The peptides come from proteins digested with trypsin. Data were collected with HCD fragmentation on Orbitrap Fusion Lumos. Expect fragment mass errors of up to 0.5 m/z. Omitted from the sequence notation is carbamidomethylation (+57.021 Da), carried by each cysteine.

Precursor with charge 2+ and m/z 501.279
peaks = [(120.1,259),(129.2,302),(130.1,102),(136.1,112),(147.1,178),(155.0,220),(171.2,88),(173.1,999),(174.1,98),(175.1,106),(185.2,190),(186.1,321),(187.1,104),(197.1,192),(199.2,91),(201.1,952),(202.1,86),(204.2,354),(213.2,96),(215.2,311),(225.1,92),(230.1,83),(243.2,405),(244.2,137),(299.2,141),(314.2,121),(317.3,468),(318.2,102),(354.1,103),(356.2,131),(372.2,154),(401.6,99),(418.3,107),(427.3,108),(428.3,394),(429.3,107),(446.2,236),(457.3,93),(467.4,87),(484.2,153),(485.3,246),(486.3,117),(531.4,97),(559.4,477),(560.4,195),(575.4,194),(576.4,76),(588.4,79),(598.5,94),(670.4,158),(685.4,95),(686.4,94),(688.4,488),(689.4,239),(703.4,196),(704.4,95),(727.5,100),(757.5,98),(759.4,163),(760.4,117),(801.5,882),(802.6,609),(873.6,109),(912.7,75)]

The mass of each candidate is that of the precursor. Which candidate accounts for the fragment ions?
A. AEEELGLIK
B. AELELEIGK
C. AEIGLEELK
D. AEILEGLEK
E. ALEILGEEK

Answer: B

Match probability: 99%
Labelled peaks:
  173.1 a2
  201.1 b2
  801.5 y7
  688.4 y6
  559.4 y5
  317.3 y3
  204.2 y2
  186.1 y2-H2O
  129.2 y1-H2O
  689.4 y6+i
  446.2 y4
  560.4 y5+i
  147.1 y1
  670.4 y6-H2O
  299.2 y3-H2O
  314.2 b3
  685.4 b6
  912.7 y8-H2O